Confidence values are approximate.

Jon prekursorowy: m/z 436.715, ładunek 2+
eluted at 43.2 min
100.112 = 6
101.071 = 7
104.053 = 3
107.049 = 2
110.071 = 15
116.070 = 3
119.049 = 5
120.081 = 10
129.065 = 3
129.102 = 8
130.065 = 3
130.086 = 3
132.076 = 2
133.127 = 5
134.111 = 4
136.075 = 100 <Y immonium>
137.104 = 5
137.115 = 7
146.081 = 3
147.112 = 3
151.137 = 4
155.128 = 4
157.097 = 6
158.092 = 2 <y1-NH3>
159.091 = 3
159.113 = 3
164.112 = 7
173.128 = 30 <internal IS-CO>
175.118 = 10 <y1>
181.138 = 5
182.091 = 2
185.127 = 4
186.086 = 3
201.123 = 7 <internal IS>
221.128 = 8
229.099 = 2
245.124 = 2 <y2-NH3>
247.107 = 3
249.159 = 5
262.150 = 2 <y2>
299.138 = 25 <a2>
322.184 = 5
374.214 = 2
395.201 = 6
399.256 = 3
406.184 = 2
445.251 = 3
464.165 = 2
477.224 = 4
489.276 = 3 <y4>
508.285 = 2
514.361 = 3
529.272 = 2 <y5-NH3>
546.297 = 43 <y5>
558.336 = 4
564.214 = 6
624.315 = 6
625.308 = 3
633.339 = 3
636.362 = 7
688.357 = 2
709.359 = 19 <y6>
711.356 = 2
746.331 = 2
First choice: YYGNISR (prob. 98%)
Mods: none
Formula: C39H57N11O12
Cleavages seen: 5 of 6
From protein: Histone-lysine N-methyltransferase EHMT2 (EHMT2, Q96KQ7)
Residues the ladder does not order: N4-I5

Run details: Organism of origin: Homo sapiens. The sample: material: cultured cells; method: SILAC triplex (light, medium, heavy), Q Exactive HCD DDA; mixed cell types: embryonic stem cells, embryonic stem cell-derived MSC, bone marrow-derived MSC; extract: nuclear protein fraction; fraction: 11. Protein cleavage by trypsin. The technique used to fragment the peptides was HCD.